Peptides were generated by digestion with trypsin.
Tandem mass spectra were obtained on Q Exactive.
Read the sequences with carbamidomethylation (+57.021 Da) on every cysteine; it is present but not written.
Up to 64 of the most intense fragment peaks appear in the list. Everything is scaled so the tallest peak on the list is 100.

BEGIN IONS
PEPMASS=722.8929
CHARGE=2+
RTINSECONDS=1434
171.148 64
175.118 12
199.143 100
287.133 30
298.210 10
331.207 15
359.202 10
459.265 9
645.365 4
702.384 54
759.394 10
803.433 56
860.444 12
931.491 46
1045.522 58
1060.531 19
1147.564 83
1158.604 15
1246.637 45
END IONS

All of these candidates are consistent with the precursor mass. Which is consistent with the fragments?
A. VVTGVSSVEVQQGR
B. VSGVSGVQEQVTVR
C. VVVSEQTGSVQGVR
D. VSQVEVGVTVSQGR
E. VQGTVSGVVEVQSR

Answer: C
The b and y ion matches total 3 for A, 1 for B, 12 for C, 2 for D and 1 for E.

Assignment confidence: secure
Peak labels: 171.148 [a2]; 175.118 [y1]; 199.143 [b2]; 298.210 [b3]; 331.207 [y3]; 459.265 [y4]; 645.365 [y6]; 702.384 [y7]; 803.433 [y8]; 931.491 [y9]; 1060.531 [y10]; 1147.564 [y11]; 1246.637 [y12]
Likely co-fragmented peptide: SAQIGQTGETISPR [z=2] - 287.133 [b3]; 359.202 [y3]; 759.394 [y7]; 860.444 [y8]; 1045.522 [y10]; 1158.604 [y11]